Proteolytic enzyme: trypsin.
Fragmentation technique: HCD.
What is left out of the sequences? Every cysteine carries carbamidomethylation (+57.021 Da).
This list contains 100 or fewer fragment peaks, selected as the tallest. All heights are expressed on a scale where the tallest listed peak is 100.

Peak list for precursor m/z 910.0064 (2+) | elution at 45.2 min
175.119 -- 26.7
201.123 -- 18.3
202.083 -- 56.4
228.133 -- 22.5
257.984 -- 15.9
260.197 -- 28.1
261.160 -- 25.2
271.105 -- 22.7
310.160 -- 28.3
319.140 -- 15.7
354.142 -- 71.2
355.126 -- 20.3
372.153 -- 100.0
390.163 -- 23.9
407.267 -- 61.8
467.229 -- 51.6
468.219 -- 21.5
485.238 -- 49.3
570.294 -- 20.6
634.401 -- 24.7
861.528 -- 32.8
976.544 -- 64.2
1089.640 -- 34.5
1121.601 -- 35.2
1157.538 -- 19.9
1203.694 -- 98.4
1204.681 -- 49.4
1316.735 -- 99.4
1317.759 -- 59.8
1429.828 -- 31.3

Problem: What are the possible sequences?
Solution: SNSTILNLDNLNIFLK (99%)

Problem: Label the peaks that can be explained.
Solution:
260.197: y2
407.267: y3
634.401: y5
861.528: y7
976.544: y8
1089.640: y9
1203.694: y10
1316.735: y11
1429.828: y12
202.083: b2
390.163: b4
271.105: b3-H2O
372.153: b4-H2O
485.238: b5-H2O
228.133: int. LN
261.160: int. IF

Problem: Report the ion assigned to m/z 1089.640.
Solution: At m/z 1089.640 the ion is y9, which denotes the last 9 residues (LDNLNIFLK), charge 1+.

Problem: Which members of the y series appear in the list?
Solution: y2, y3, y5, y7, y8, y9, y10, y11 and y12.

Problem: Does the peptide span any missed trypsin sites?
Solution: None were missed.